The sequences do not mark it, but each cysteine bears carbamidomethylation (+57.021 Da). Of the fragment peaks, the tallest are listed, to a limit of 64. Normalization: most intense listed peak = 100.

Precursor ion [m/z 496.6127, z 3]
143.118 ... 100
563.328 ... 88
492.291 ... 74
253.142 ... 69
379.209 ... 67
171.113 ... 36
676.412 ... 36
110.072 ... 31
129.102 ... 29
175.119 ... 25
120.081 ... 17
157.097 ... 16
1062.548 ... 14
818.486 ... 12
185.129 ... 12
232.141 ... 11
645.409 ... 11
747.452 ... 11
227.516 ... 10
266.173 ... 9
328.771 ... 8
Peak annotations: 175.119 -> y1, 232.141 -> y2, 379.209 -> y3, 492.291 -> y4, 563.328 -> y5, 676.412 -> y6, 747.452 -> y7, 818.486 -> y8, 1062.548 -> y10, 171.113 -> b2, 143.118 -> a2, 129.102 -> internal VG-CO, 157.097 -> internal VG, 185.129 -> internal AL, 120.081 -> imm. F
Top hit: GIVGVEDAALALFGR 99%
PTMs: none
Elemental formula: C67H110N18O20
Calculated mass: 1486.8144 Da
Mass error: +1.3 ppm
Explained intensity: 80%
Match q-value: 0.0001
Residues the ladder does not order: G1-I2, V3-V5, E6-D7

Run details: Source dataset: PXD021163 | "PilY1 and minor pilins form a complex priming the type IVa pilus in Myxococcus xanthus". The sample is from Myxococcus xanthus DK 1622. The sample: strain: DK1622 derivative. Cleavage enzyme: trypsin. Acquired on Q Exactive.